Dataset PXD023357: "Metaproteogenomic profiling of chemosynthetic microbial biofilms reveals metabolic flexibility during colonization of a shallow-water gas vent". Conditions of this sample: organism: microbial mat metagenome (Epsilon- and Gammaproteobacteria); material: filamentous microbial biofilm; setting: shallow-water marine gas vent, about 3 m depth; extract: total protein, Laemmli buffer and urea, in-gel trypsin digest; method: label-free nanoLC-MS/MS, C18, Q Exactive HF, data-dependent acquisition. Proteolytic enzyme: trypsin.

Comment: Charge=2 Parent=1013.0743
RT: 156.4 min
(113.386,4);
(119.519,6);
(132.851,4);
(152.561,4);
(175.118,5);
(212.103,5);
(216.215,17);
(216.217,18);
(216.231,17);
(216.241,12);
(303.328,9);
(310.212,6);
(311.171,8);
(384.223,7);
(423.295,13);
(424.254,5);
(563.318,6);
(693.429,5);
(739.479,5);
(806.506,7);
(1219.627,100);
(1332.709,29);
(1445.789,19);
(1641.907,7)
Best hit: LGVNPVLLPAGEIFTSLER
ID confidence: fairly high
Close rivals: LGVNPVLLPAGELYTALER (very low)
Another sequence also explains some of the peaks.
Elemental formula: C93H153N23O27; Calculated mass: 2024.1306 Da; Precursor error: +1.7 ppm; Explained intensity: 70%; Backbone bonds with an ion: 5 of 18; Order not shown by the fragments: L1-N4, P5-V6, P9-E18
What each peak is for the first candidate: 175.118 [y1]; 212.103 [int NP]; 310.212 [int PVL]; 311.171 [int VNP]; 384.223 [b4]; 423.295 [int PVLL]; 424.254 [int NPVL]; 563.318 [b6-NH3]; 693.429 [b7]; 806.506 [b8]; 1219.627 [y11]; 1332.709 [y12]; 1445.789 [y13]; 1641.907 [y15]